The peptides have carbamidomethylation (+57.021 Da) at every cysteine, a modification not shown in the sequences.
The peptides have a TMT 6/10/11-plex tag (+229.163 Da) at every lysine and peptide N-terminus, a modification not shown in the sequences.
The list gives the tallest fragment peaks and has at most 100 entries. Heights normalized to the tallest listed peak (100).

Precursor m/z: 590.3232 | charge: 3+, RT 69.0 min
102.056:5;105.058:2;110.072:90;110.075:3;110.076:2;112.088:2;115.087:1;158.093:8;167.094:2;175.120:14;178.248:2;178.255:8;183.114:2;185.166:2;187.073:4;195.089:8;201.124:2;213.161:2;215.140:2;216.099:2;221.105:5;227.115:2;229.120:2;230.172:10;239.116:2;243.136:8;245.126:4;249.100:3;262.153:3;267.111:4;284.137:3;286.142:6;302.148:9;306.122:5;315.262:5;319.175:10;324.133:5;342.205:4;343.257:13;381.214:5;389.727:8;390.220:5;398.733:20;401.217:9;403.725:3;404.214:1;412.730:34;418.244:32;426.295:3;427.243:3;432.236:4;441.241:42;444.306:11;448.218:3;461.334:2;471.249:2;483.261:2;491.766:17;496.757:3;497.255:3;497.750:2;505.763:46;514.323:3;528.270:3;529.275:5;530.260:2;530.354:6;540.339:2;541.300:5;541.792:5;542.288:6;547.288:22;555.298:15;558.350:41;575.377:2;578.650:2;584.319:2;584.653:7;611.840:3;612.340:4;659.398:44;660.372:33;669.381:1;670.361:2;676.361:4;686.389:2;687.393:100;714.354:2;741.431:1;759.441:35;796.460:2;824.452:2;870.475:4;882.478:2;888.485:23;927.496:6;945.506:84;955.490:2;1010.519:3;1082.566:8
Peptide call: ITNEHGEVLEVGSR
Reliability: near certain, 99%
Modified residues: only the fixed ones
Chemical formula: C72[13C]4H126N21[15N]O26
Monoisotopic mass: 1767.9318 Da
Cleavages seen: 13 of 13
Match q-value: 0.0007
From protein: Putative zinc-finger domain-containing protein (Dhaf_3163, B8G1D3)
Location: 464-477
Taxon: Desulfitobacterium hafniense
Measured neutral mass: 1767.948 Da
Peak labels:
175.120	y_1 +R
262.153	y_2 +S
319.175	y_3 +G
418.244	y_4 +V
547.288	y_5 +E
660.372	y_6 +L
759.441	y_7 +V
888.485	y_8 +E
945.506	y_9 +G
1082.566	y_10 +H
541.792	y_10^2
343.257	b_1 +I
444.306	b_2 +T
558.350	b_3 +N
687.393	b_4 +E
824.452	b_5 +H
412.730	b_5^2
441.241	b_6^2 +G
1010.519	b_7 +E
505.763	b_7^2
555.298	b_8^2 +V
611.840	b_9^2 +L
676.361	b_10^2 +E
158.093	y_1-NH3
245.126	y_2-NH3
302.148	y_3-NH3
401.217	y_4-NH3
529.275	y_5-H2O
530.260	y_5-NH3
741.431	y_7-H2O
870.475	y_8-H2O
927.496	y_9-H2O
426.295	b_2-H2O
540.339	b_3-H2O
669.381	b_4-H2O
670.361	b_4-NH3
403.725	b_5-H2O^2
404.214	b_5-NH3^2
432.236	b_6-H2O^2
496.757	b_7-H2O^2
315.262	a_1
530.354	a_3
659.398	a_4
796.460	a_5
584.319	p-H2O^3
584.653	p-NH3^3
167.094	HG-CO internal
185.166	VL-CO internal
187.073	GE internal
195.089	HG internal
201.124	EV-CO internal
213.161	VL internal
215.140	LE-CO internal
216.099	TN internal
229.120	EV internal
239.116	EH-CO internal
243.136	LE internal
249.100	EH-H2O internal
267.111	EH internal
286.142	GEV internal
306.122	EHG-H2O internal
324.133	EHG internal
342.205	EVL internal
471.249	EVLE internal
102.056	imm. E
110.072	imm. H
112.088	imm. R-NH3
230.172	tag ion
497.255	b_7-H2O^2 M+1

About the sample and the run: This one is from Desulfitobacterium hafniense DCB-2. Recorded for this sample: strain: DCB-2; material: cells; extract: OFF-Gel peptide fraction; fraction: 03. Enzyme used for proteolysis: trypsin. Measured on Orbitrap Fusion Lumos (HCD).